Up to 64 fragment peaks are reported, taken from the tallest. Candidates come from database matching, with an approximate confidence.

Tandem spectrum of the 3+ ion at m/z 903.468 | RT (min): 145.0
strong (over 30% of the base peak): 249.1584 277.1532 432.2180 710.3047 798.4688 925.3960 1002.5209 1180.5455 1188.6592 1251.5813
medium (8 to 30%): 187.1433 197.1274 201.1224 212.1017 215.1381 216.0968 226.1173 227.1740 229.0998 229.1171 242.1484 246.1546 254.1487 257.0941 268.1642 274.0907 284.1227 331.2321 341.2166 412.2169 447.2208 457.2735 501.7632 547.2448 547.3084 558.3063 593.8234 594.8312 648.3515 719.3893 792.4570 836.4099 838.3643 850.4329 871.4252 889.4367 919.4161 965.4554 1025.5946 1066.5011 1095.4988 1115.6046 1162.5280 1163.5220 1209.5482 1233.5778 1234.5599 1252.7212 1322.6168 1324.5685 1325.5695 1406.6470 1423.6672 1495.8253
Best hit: YISNPNSIILAVTAANTDMATSEALK
Confidence: confident
Competing matches: none in contention
Mods: none; Molecular formula: C117H194N30O41S; Measured neutral mass: 2707.382 Da; Order taken from the database: Y1-I2, S3-I8, A11-V12, S22-E23, A24-K26
Explained peaks: 201.1224 IS internal | 212.1017 NP internal | 216.0968 NT internal | 227.1740 II internal | 249.1584 a2+ | 277.1532 b2+ | 331.2321 y3+ | 412.2169 ISNP internal | 547.3084 y5+ | 648.3515 y6+ | 719.3893 y7+ | 850.4329 y8+ | 871.4252 b8-H2O+ | 889.4367 b8+ | 965.4554 y9+ | 1002.5209 b9+ | 1066.5011 y10+ | 1115.6046 b10+ | 1162.5280 y11-H2O+ | 1163.5220 y11-NH3+ | 1180.5455 y11+ | 1233.5778 y12-H2O+ | 1234.5599 y12-NH3+ | 1251.5813 y12+ | 1322.6168 y13+ | 1406.6470 y14-NH3+ | 1423.6672 y14+

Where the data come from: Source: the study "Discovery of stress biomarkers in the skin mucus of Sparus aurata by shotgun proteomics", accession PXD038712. Sample origin: Sparus aurata. Experimental condition: material: skin mucus; treatment: hypoxia. The proteins underwent trypsin digestion. Measured on Q Exactive.